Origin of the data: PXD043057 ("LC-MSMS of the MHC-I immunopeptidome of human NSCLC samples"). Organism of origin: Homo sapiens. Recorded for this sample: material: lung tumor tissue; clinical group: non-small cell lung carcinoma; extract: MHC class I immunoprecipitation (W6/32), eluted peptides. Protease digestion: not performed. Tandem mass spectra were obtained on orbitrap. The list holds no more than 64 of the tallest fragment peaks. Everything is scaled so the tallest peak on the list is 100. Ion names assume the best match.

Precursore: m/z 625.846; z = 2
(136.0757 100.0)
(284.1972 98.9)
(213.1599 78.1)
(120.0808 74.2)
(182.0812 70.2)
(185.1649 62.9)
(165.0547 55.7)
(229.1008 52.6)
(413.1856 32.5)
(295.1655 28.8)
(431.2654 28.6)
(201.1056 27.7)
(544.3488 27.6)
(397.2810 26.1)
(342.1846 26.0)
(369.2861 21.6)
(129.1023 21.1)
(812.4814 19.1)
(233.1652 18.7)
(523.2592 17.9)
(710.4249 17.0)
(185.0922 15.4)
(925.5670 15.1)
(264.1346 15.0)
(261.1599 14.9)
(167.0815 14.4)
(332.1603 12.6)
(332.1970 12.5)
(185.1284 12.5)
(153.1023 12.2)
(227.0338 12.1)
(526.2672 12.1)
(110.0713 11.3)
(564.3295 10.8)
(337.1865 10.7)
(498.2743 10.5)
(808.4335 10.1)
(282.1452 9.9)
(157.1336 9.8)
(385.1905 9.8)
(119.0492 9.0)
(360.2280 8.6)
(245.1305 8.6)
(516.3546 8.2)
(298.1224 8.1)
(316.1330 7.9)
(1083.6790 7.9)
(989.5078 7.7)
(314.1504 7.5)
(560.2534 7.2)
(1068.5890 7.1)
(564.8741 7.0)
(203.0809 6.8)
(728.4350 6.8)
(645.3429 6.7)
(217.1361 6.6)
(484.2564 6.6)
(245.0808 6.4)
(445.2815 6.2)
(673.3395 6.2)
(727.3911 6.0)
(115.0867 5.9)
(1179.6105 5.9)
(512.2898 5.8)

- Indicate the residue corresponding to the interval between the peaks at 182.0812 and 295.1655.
  The spacing comes out at 113.0843. That corresponds to leucine or isoleucine (L/I), residue mass 113.0841.

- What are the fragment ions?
  182.0812: y1 +Y, 295.1655: y2 +L, 523.2592: y4 +PM, 213.1599: b2 +IV, 284.1972: b3 +A, 397.2810: b4 +I, 544.3488: b5 +F, 728.4350: b7 +PS, 710.4249: b7-H2O, 185.1649: a2, 369.2861: a4, 516.3546: a5, 157.1336: int. AI-CO, 167.0815: int. PS-H2O, 185.0922: int. PS, 185.1284: int. AI, 201.1056: int. PM-CO, 229.1008: int. PM, 233.1652: int. IF-CO, 245.1305: int. FP, 261.1599: int. IF, 264.1346: int. PSP-H2O, 282.1452: int. PSP, 298.1224: int. SPM-H2O, 314.1504: int. FPS-H2O, 316.1330: int. SPM, 332.1603: int. FPS, 332.1970: int. AIF, 342.1846: int. PML, 413.1856: int. PSPM, 431.2654: int. VAIF, 526.2672: int. PSPML, 120.0808: imm F, 136.0757: imm Y

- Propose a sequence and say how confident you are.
  1) IVAIFPSPMLY: 99%

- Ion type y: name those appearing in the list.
  y1, y2 and y4.

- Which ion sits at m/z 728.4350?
  The signal at m/z 728.4350 is annotated b7: the first 7 residues (IVAIFPS), charge 1+.

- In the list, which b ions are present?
  b2, b3, b4, b5 and b7.